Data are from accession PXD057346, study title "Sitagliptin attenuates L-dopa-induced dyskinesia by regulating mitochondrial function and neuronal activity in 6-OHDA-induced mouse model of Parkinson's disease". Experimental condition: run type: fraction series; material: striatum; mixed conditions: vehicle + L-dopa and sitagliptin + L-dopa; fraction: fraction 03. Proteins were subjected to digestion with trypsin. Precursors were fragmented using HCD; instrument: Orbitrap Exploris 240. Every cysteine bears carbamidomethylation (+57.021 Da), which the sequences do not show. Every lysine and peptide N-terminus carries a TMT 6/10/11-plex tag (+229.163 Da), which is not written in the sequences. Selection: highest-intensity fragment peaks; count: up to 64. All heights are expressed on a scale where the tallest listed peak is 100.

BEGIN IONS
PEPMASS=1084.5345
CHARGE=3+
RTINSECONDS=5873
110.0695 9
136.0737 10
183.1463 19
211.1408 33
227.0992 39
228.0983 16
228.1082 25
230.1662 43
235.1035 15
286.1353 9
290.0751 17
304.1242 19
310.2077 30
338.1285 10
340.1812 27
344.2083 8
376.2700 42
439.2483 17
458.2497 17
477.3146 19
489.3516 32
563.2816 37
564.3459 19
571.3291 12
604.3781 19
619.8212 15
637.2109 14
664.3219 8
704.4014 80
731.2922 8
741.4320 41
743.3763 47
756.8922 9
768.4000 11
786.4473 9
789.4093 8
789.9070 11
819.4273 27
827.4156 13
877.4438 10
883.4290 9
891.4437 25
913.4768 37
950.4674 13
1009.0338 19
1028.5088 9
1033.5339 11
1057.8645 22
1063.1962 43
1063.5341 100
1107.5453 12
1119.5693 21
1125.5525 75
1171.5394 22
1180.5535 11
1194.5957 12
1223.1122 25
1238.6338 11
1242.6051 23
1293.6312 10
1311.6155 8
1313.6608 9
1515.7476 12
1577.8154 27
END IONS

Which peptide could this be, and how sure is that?
GGNIGDGGGAADRVINQILTEMDGM(ox)STK
Certainty: confident, 99%

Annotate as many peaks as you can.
{"1063.53": "precursor-CH4SO^3+ 13C", "704.40": "y5-CH4SO", "1125.55": "y18-NH3^2+", "743.38": "b6", "230.17": "intact tag", "1063.20": "precursor-CH4SO^3+", "376.27": "y1", "819.43": "y6-CH4SO", "891.44": "b17^2+", "1242.61": "b23^2+", "1171.54": "b12", "1119.57": "b21^2+", "477.31": "y2", "564.35": "y3", "458.25": "b3", "950.47": "y7-CH4SO", "827.42": "b16^2+", "571.33": "b4", "768.40": "y5", "1180.55": "y9-CH4SO", "1293.63": "y10-CH4SO", "286.14": "int(IGD)", "883.43": "y6", "344.21": "b2", "664.32": "b13^2+"}